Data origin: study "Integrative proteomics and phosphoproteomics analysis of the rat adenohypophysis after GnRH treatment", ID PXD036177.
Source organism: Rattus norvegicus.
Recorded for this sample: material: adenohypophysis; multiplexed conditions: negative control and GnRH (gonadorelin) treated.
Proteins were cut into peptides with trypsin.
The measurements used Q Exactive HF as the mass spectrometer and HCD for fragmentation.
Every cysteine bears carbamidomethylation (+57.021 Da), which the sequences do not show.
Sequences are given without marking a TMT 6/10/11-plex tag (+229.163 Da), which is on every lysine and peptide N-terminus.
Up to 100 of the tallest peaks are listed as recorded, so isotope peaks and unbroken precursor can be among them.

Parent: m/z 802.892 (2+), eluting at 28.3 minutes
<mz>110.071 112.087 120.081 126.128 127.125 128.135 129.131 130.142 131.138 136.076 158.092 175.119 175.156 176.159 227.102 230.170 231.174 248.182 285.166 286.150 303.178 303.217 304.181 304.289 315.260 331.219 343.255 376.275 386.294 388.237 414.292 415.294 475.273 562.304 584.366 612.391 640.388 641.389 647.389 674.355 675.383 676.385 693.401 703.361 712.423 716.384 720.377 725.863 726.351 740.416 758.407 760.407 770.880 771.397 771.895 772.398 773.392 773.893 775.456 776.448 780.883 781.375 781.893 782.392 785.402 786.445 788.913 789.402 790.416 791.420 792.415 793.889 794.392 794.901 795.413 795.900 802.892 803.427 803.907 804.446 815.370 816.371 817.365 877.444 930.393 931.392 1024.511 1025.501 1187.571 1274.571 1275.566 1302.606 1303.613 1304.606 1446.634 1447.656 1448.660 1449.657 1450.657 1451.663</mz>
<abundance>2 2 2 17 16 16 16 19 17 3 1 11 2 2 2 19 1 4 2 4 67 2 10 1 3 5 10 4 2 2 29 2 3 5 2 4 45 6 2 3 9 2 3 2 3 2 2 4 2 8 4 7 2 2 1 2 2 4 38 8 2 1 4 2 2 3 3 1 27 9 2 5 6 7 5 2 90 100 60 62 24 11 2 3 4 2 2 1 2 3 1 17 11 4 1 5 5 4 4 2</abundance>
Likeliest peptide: TGSSLN(deam)SFYDQR
ID confidence: 0.99
Other candidates: -
Calculated monoisotopic mass: 1603.7681 Da
Cleavages seen: 11 of 11
Precursor neutral mass: 1603.769 Da
Peaks accounted for:
* 112.09 = imm(R-NH3)
* 120.08 = imm(F)
* 126.13 = reporter
* 127.13 = reporter
* 128.14 = reporter
* 129.13 = reporter
* 130.14 = reporter
* 131.14 = reporter
* 136.08 = imm(Y)
* 158.09 = y(1)-NH3
* 175.12 = y(1)
* 230.17 = whole tag
* 231.17 = whole tag 13C
* 285.17 = y(2)-H2O
* 286.15 = y(2)-NH3
* 303.18 = y(2)
* 303.22 = a(1)
* 304.18 = y(2) 13C
* 331.22 = b(1)
* 388.24 = b(2)
* 475.27 = b(3)
* 562.30 = b(4)
* 647.39 = a(5)
* 675.38 = b(5)
* 676.39 = b(5) 13C
* 790.42 = b(6)
* 791.42 = b(6) 13C
* 793.89 = prec-H2O++
* 794.39 = prec-NH3++
* 794.90 = prec-NH3++ 13C
* 802.89 = prec++
* 815.37 = y(6)
* 816.37 = y(6) 13C
* 877.44 = b(7)
* 930.39 = y(7)
* 931.39 = y(7) 13C
* 1024.51 = b(8)
* 1187.57 = b(9)
* 1274.57 = y(11)
* 1275.57 = y(11) 13C
* 1302.61 = b(10)
* 1303.61 = b(10) 13C
* 1304.61 = b(10) 13C2